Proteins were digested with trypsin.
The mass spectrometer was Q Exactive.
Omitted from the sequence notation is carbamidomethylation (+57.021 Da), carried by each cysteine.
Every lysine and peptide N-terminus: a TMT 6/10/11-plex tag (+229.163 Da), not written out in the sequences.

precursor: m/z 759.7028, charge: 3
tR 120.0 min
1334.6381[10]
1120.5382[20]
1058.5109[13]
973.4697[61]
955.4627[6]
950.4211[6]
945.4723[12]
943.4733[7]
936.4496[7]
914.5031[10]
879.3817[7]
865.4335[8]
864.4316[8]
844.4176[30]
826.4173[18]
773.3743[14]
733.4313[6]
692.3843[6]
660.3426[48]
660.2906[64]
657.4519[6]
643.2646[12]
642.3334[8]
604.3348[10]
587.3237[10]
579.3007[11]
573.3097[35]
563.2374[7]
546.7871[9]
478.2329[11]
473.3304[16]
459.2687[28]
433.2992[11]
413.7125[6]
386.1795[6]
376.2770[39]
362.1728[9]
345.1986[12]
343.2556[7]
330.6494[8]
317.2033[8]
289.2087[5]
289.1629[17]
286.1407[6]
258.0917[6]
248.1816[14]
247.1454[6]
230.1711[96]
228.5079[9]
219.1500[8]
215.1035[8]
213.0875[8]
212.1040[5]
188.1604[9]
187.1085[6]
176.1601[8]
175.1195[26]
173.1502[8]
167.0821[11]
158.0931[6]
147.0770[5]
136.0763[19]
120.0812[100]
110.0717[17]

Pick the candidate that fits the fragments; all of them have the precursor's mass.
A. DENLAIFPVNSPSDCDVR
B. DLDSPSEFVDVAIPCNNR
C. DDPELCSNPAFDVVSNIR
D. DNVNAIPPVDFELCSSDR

Candidate B: DLDSPSEFVDVAIPCNNR.

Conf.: 0.99
Identified fragments: y1+ (175.1195), y2+ (289.1629), y4+ (563.2374), y5+ (660.2906), y5++ (330.6494), y6+ (773.3743), y8+ (943.4733), y9+ (1058.5109), b1+ (345.1986), b3+ (573.3097), b4+ (660.3426), b7+ (973.4697), b8+ (1120.5382), b10+ (1334.6381), y1-NH3+ (158.0931), y3-NH3+ (386.1795), y5-NH3+ (643.2646), b4-H2O+ (642.3334), b6-H2O+ (826.4173), b7-H2O+ (955.4627), a1+ (317.2033), a7+ (945.4723), internal VD-CO (187.1085), internal VD (215.1035), internal FV-CO (219.1500), internal FV (247.1454), internal PC (258.0917), internal DVA (286.1407), internal FVD (362.1728), F immonium (120.0812), tag ion (230.1711)